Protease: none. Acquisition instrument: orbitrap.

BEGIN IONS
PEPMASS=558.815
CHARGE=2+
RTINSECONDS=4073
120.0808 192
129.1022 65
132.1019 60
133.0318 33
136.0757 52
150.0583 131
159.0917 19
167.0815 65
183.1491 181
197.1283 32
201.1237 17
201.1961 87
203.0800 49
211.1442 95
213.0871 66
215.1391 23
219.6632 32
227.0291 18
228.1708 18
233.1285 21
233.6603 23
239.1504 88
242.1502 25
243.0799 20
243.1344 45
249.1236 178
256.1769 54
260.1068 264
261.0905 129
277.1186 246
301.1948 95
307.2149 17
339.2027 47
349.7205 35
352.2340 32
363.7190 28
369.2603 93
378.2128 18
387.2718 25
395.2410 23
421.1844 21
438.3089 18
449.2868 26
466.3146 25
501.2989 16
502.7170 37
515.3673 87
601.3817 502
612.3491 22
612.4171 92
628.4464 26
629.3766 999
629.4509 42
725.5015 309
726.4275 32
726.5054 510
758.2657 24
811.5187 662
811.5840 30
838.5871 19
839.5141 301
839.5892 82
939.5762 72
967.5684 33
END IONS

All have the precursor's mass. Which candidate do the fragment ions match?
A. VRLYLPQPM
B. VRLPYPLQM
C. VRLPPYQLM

B, namely VRLPYPLQM. Ion matches (b and y): 4 for A, 10 for B and 8 for C.

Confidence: 99%
Assignments:
629.3766,b5+
811.5187,a7+
601.3817,a5+
839.5141,b7+
260.1068,y2-H2O+
150.0583,y1+
261.0905,y2-NH3+
369.2603,b3+
239.1504,b2-NH3+
939.5762,a8+
256.1769,b2+
136.0757,Imm-Y
339.2027,int(PLQ)
967.5684,b8+
726.4275,b6+
352.2340,b3-NH3+
363.7190,b6++
449.2868,b4-NH3+
466.3146,b4+
233.6603,b4++
612.3491,b5-NH3+
Another precursor seems to contribute: FEIPIKVRL, 2+, precursor 557.85. Ions: y1+ 132.1019, b2+ 277.1186, y3+ 387.2718, y4+ 515.3673, y5+ 628.4464, y6+ 725.5015, y7+ 838.5871